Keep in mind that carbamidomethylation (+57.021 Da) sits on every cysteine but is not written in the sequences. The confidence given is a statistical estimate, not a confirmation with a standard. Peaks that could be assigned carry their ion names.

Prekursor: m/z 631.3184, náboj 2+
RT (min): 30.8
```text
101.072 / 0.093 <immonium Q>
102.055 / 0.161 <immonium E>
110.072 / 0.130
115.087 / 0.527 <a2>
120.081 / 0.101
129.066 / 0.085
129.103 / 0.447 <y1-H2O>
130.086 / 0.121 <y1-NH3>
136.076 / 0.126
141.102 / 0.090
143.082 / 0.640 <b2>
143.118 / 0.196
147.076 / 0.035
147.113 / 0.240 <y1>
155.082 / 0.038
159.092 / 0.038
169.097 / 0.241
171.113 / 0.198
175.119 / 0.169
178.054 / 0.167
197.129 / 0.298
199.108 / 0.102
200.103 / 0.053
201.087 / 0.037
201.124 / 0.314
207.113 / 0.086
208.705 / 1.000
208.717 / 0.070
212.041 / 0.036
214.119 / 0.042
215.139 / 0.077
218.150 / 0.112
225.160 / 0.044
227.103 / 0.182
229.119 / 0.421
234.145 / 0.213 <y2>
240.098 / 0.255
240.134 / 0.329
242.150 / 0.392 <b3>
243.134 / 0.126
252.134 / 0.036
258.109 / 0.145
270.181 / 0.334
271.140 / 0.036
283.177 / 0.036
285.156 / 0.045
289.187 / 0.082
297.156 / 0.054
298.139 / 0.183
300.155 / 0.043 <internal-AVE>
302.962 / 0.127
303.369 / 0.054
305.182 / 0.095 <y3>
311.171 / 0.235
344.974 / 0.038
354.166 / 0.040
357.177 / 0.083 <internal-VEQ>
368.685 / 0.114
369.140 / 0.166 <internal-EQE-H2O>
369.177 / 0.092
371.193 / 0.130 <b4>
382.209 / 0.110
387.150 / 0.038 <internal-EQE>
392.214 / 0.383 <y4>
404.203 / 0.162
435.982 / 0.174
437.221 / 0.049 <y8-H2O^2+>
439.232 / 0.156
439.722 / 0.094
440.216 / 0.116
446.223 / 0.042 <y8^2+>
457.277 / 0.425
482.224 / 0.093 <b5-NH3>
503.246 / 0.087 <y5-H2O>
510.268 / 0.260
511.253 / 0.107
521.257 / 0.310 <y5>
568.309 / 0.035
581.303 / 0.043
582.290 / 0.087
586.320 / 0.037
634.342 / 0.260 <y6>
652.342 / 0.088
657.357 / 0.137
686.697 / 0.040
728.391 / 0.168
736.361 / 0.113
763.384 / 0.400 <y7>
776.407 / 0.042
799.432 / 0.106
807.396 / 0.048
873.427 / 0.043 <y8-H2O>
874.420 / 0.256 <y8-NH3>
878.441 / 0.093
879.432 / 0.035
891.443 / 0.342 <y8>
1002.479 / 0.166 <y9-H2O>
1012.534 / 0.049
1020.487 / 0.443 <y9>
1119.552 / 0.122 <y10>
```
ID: AAVEQELESASK
Confidence: confident
Elemental formula: C52H88N14O22
Theoretical neutral mass: 1260.6198 Da
Precursor error: +2.0 ppm
Matched intensity: 40%
Bond coverage: 10 of 11
Precursor neutral mass: 1260.622 Da
Order not shown by the fragments: none

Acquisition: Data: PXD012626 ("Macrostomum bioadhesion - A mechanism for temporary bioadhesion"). Material from Macrostomum lignano was analysed. Sample details: strain: DV1; material: tail tissue; extract: deglycosylated. Digestion protease: trypsin. MS/MS on Q Exactive, fragmentation by HCD.